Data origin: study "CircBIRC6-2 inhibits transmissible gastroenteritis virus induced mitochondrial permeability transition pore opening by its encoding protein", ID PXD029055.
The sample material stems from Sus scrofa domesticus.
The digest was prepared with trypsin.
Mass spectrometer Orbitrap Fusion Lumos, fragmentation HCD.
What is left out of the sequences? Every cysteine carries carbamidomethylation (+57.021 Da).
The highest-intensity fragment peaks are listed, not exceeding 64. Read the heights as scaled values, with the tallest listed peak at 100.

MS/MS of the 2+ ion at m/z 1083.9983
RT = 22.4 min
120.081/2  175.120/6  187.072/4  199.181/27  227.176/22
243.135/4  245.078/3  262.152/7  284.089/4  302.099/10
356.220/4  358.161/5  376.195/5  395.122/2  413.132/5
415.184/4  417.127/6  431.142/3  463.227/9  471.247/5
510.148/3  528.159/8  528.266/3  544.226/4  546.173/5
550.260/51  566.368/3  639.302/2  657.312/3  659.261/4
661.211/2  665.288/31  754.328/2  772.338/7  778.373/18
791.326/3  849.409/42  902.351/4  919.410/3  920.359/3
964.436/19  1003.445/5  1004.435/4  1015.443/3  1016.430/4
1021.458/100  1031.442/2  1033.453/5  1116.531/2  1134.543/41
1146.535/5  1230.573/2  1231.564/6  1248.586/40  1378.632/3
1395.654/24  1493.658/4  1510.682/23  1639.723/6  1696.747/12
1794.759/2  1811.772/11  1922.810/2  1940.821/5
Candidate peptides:
1. LLEDGEDFNLGDALDSSNSR (secure, 99%)
Explained intensity: 93%
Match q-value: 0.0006
Organism: Sus scrofa
Observed mass: 2165.982 Da
Peaks accounted for: y10 (1021.458), y5 (550.260), y8 (849.409), y11 (1134.543), y12 (1248.586), y6 (665.288), a2 (199.181), y13 (1395.654), y14 (1510.682), b2 (227.176), y9 (964.436), y7 (778.373), y16 (1696.747), y17 (1811.772), int. EDG (302.099), y4 (463.227), b7 (772.338), y2 (262.152), y1 (175.120), int. DGED (417.127), y15 (1639.723), y12-NH3 (1231.564), b9 (1033.453), y18 (1940.821), int. LED (358.161), b10 (1146.535), y10-H2O (1003.445), b4 (471.247), y3 (376.195), int. LEDG (415.184), int. LE (243.135), int. GE (187.072), int. EDG-H2O (284.089), b9-NH3 (1016.430), y14-NH3 (1493.658), b3 (356.220), y10-NH3 (1004.435), b6 (657.312), int. EDGE (431.142), int. ED (245.078), y13-NH3 (1378.632), b8 (919.410), b9-H2O (1015.443), b5 (528.266), b6-H2O (639.302), b7-H2O (754.328), y18-H2O (1922.810), y11-H2O (1116.531), y17-NH3 (1794.759), imm F (120.081), y12-H2O (1230.573)